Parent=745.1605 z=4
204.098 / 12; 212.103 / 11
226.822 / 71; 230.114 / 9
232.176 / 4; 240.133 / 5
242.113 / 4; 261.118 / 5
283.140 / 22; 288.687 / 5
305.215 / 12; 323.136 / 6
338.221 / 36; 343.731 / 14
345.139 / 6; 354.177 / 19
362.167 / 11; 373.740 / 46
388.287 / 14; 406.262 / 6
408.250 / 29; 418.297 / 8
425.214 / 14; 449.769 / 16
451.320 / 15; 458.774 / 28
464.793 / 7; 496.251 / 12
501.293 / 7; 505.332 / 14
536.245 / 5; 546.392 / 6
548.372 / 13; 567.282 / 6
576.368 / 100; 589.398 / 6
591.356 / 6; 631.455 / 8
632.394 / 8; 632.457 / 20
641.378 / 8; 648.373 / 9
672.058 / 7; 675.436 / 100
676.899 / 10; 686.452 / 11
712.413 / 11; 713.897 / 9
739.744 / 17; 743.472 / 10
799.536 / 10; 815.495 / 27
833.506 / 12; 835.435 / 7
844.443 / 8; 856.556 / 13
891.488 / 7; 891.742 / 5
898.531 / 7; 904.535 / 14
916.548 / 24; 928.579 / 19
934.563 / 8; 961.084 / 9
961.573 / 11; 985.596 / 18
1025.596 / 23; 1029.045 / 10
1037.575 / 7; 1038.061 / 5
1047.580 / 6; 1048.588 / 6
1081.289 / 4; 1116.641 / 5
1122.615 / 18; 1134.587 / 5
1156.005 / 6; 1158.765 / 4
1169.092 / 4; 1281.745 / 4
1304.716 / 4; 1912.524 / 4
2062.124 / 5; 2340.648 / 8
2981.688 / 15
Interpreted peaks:
y2+ +AN	204.10
y3+ +G	261.12
y4+ +T	362.17
b2+ +[+304.2071]-SI	505.33
b3+ +A	576.37
b4+ +V	675.44
b6+ +AS	833.51
b7+ +T	934.56
b9+ +MG	1122.62
b13++	904.54
b14++ +I	961.08
b15++ +E	1025.60
y4-NH3+	345.14
b6-H2O+	815.50
b7-H2O+	916.55
b8-H2O+	1047.58
a3+	548.37
int GPG	212.10
int ATG	230.11
int PNA	283.14
int PNAA	354.18
int PNAAA	425.21
int PNAAAA	496.25
int GVK[+304.2071]	589.40
int PGVK[+304.2071]	686.45
int PGVK[+304.2071]I	799.54
int PGVK[+304.2071]IE	928.58
whole tag	305.22
b8-H2O+ isotope	1048.59
Proposed peptide: [+304.2071]-SIAVASTMGPGVK[+304.2071]IEPNAAAAATGAN
P(correct): 0.90
Not ruled out: none found
Modified residues: a TMTpro tag on the N-terminus and a TMTpro tag on K13; Calculated mass: 2976.6200 Da; Matched intensity: 47%; Species: Bdellovibrio bacteriovorus

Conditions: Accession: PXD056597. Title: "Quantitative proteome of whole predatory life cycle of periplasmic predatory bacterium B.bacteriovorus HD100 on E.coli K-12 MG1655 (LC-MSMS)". The sample is from Bdellovibrio bacteriovorus HD100. Sample conditions: strain: HD100 and K-12 MG1655; material: cell pellet; genotype: wild type; medium: Ca/HEPES buffer. The protein sample was treated with trypsin for digestion. Acquisition instrument: Orbitrap Fusion Lumos.